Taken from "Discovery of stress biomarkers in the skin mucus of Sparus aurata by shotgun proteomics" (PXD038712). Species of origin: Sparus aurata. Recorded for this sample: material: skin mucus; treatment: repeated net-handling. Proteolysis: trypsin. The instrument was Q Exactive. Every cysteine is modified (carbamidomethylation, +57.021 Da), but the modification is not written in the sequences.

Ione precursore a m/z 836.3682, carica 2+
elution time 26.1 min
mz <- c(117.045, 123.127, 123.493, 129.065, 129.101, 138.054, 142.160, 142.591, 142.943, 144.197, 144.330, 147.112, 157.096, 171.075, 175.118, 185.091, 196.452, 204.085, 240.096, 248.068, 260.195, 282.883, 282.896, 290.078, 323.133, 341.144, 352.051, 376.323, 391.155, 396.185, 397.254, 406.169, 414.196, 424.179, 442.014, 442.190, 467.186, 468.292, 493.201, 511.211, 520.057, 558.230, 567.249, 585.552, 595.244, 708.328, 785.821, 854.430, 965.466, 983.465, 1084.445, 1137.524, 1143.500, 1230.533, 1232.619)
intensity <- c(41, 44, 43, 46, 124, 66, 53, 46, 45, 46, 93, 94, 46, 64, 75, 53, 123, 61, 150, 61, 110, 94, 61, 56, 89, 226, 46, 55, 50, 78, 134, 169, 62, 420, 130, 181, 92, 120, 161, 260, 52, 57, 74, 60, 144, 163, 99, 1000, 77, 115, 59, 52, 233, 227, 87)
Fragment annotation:
147.11: y1
260.20: y2
397.25: y3
468.29: y4
854.43: y8
983.47: y9
1143.50: y10
1230.53: y11
240.10: b2
341.14: b3
442.19: b4
129.10: y1-H2O
965.47: y9-H2O
323.13: b3-H2O
424.18: b4-H2O
511.21: b5-H2O
414.20: a4
157.10: internal PS-CO
185.09: internal PS
248.07: internal SC
290.08: internal CE
595.24: internal PSSDAH
Candidate peptides:
- (pyro)-QQTTSCEPSSDAHIK, probability 99%
PTMs: cyclisation to pyroglutamate on the N-terminus | Elemental formula: C67H106N20O28S | Theoretical neutral mass: 1670.7206 Da | Precursor mass error: +0.7 ppm | From protein: Phosphatidylinositol 3-kinase regulatory subunit alpha (PIK3R1, A0A671WK11) | Protein positions: 285-299 | Species: Sparus aurata | Stretches of unproven order: Q1-Q2, P8-D11